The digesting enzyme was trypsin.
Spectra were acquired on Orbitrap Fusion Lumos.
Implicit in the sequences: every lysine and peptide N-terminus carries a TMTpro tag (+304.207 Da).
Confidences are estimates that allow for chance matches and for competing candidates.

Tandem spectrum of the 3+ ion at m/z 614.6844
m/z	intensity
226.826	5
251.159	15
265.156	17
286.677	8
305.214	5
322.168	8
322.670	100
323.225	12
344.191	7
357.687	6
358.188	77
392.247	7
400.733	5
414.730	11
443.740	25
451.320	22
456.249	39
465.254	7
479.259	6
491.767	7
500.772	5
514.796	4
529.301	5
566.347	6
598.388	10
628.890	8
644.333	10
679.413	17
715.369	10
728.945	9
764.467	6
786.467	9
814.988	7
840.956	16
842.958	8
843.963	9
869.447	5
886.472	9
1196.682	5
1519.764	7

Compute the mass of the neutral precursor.
M = (m/z − 1.00728) × 3 = 1841.031 Da.

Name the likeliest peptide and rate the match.
- RFYDAVSTFK 99%

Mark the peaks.
443.740 b4++
451.320 y1+
598.388 y2+
886.472 b4+
786.467 y4+
479.259 b5++
869.447 b4-NH3+
305.214 tag ion